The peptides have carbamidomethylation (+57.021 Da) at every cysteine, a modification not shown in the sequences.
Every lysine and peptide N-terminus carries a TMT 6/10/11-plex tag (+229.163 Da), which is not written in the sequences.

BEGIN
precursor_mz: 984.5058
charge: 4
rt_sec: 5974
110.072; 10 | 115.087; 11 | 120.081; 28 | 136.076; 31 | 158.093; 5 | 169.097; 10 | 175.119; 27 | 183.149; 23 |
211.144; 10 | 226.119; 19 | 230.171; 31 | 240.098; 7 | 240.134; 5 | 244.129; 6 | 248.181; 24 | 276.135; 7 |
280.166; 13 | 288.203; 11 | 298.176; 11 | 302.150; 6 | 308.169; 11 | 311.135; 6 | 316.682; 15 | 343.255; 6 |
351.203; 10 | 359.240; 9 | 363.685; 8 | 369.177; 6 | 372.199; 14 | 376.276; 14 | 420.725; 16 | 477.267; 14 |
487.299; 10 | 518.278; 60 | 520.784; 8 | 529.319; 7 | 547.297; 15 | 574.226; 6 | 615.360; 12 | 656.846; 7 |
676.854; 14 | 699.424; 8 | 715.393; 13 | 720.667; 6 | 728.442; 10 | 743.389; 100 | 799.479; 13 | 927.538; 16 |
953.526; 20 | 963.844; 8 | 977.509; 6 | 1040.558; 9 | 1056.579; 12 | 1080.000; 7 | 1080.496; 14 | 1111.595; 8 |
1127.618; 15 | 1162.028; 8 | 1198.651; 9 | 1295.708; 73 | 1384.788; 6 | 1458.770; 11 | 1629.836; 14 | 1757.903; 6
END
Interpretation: SSNPQPISASTAAAFTAAFQQGNYPAAEQALQQALR
Estimated probability: 0.99
Formula: C169[13C]4H269N48[15N]O56
Calculated monoisotopic mass: 3933.9812 Da
Precursor error: +3.3 ppm
Bond coverage: 20 of 35
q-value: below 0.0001
Measured neutral mass: 3933.994 Da
Ions assigned: 120.081 (immonium F) | 136.076 (immonium Y) | 158.093 (y(1)-NH3) | 169.097 (internal-PA) | 175.119 (y(1)) | 183.149 (internal-PI-CO) | 211.144 (internal-PI) | 226.119 (internal-PQ) | 230.171 (cleaved tag) | 240.134 (internal-PAA) | 244.129 (internal-TAA) | 276.135 (internal-FQ) | 280.166 (internal-PIS-H2O) | 288.203 (y(2)) | 298.176 (internal-PIS) | 359.240 (y(3)) | 369.177 (internal-PAAE) | 487.299 (y(4)) | 518.278 (b(3)) | 615.360 (y(5)) | 715.393 (a(5)) | 728.442 (y(6)) | 743.389 (b(5)) | 799.479 (y(7)) | 927.538 (y(8)) | 953.526 (b(7)) | 1040.558 (b(8)) | 1056.579 (y(9)) | 1111.595 (b(9)) | 1127.618 (y(10)) | 1198.651 (y(11)) | 1295.708 (y(12)) | 1458.770 (y(13)) | 1629.836 (y(15)) | 1757.903 (y(16))

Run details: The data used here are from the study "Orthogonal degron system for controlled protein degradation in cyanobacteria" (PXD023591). Organism: Synechococcus elongatus PCC 7942 = FACHB-805. Recorded for this sample: strain: PCC 7942; method: TMT labelling, nanoLC-MS/MS Q Exactive HF-X, HCD DDA; mixed conditions: uninduced, 2 h induced, 4 h induced degron system (3 replicates each). The proteins were cleaved with trypsin.